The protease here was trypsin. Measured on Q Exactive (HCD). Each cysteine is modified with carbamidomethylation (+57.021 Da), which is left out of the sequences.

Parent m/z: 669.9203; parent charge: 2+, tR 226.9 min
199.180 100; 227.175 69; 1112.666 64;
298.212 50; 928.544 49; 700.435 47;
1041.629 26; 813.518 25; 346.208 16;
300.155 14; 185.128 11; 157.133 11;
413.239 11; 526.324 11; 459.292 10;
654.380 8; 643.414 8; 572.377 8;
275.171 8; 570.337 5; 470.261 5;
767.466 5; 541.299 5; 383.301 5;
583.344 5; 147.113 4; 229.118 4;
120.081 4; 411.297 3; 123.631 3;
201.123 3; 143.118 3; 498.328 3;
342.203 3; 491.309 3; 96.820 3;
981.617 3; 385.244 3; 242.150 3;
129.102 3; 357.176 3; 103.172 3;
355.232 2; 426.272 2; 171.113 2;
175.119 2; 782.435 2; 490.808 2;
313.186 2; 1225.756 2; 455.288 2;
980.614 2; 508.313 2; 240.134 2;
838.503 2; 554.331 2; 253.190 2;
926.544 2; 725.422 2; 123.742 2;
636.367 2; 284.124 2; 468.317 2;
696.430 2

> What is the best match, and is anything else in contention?
1. LIALDLGALIAGAK (0.99)

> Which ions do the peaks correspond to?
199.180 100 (a_2); 227.175 69 (b_2); 1112.666 64 (y_12);
298.212 50 (b_3); 928.544 49 (y_10); 700.435 47 (y_8);
1041.629 26 (y_11); 813.518 25 (y_9); 346.208 16 (y_4);
300.155 14 (internal-ALD); 185.128 11 (internal-IA); 157.133 11 (internal-IA-CO);
413.239 11 (internal-IALD); 526.324 11 (b_5); 459.292 10 (y_5);
654.380 8 (?); 643.414 8 (y_7); 572.377 8 (y_6);
275.171 8 (y_3); 570.337 5 (?); 470.261 5 (?);
767.466 5 (b_8); 541.299 5 (?); 383.301 5 (a_4);
583.344 5 (?); 147.113 4 (y_1); 229.118 4 (internal-LD);
120.081 4 (?); 411.297 3 (b_4); 123.631 3 (?);
201.123 3 (y_2-NH3); 143.118 3 (internal-LG-CO); 498.328 3 (a_5);
342.203 3 (internal-LDL); 491.309 3 (?); 96.820 3 (?);
981.617 3 (?); 385.244 3 (?); 242.150 3 (internal-LGA);
129.102 3 (y_1-H2O); 357.176 3 (internal-DLGA); 103.172 3 (?);
355.232 2 (internal-LGAL); 426.272 2 (?); 171.113 2 (internal-LG);
175.119 2 (?); 782.435 2 (?); 490.808 2 (?);
313.186 2 (internal-IAGA); 1225.756 2 (y_13); 455.288 2 (?);
980.614 2 (?); 508.313 2 (b_5-H2O); 240.134 2 (?);
838.503 2 (?); 554.331 2 (?); 253.190 2 (?);
926.544 2 (?); 725.422 2 (?); 123.742 2 (?);
636.367 2 (?); 284.124 2 (?); 468.317 2 (?);
696.430 2 (b_7)